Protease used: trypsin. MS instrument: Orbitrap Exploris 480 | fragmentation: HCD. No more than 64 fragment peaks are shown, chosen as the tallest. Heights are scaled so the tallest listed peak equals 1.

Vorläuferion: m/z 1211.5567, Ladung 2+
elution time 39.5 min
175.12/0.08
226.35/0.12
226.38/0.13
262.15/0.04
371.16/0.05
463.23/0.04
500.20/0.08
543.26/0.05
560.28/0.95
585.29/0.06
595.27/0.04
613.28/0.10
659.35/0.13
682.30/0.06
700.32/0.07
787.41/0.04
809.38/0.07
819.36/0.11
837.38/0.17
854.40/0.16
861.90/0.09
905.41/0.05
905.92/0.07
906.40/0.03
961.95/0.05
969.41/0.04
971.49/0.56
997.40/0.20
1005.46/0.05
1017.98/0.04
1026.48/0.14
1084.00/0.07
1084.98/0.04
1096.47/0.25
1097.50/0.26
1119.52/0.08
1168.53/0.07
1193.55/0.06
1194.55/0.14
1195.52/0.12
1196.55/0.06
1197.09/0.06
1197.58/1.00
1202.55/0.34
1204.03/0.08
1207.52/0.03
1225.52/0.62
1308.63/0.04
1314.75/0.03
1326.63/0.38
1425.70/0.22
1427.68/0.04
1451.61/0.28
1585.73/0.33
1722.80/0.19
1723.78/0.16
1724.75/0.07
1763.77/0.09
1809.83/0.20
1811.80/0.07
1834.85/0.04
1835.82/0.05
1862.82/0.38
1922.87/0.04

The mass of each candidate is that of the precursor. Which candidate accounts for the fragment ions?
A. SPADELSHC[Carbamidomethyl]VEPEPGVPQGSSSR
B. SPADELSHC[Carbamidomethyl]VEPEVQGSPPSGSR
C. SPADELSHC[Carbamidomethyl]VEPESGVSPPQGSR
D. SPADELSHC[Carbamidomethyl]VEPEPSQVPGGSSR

D = SPADELSHC[Carbamidomethyl]VEPEPSQVPGGSSR. Matched b and y ions per candidate: 25 for A, 25 for B, 25 for C and 30 for D.

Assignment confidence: 0.99
Ion assignments: y1 175.12, y2 262.15, y5 463.23, y6 560.28, y7 659.35, y8 787.41, y10 971.49, y12 1197.58, y13 1326.63, y14 1425.70, y15 1585.73, y16 1722.80, y16 2+ 861.90, y17 1809.83, y17 2+ 905.41, y18 2+ 961.95, y19 2+ 1026.48, y20 2+ 1084.00, y21 2+ 1119.52, b4 371.16, b5 500.20, b6 613.28, b7 700.32, b8 837.38, b9 997.40, b10 1096.47, b11 1225.52, b13 1451.61, b16 1763.77, b17 1862.82, y6-NH3 543.26, y13-H2O 1308.63, y19-NH3 2+ 1017.98, b6-H2O 595.27, b7-H2O 682.30, b8-H2O 819.36, a6 585.29, a8 809.38, a9 969.41, precursor-H2O 2+ 1202.55, y17 2+ 13C 905.92